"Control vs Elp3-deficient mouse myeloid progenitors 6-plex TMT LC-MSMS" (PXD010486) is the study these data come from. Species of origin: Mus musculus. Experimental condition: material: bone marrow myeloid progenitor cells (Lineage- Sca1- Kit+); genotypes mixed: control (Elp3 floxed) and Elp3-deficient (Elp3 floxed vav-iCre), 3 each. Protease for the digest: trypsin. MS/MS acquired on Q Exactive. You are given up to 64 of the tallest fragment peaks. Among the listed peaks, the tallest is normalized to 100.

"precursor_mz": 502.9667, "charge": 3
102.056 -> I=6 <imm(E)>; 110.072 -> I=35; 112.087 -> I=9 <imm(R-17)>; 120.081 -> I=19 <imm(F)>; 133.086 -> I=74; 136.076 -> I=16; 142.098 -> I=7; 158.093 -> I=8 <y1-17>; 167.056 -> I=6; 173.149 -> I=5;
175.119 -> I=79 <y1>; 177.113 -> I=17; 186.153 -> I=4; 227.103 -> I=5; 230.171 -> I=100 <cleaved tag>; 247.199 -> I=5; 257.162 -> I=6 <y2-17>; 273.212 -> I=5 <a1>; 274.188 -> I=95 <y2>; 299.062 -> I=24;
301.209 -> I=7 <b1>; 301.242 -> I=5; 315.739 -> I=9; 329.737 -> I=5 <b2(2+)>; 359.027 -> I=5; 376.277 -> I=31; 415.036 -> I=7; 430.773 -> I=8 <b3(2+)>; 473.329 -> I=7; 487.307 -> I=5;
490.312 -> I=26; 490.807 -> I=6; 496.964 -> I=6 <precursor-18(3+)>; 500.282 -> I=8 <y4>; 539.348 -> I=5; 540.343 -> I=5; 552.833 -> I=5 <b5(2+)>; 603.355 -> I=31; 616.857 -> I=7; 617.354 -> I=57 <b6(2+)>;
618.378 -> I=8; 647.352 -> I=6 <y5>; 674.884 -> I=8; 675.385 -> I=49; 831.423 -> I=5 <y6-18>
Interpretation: (tmt)-AK(tmt)W(ox)FPEVR
Confidence: 0.90
Bonds covered: 7 of 7 | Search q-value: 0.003 | From protein: Ras-related C3 botulinum toxin substrate 2 (Rac2, Q05144) | Position in protein: 95-102 | Organism: Mus musculus | Neutral mass: 1505.878 Da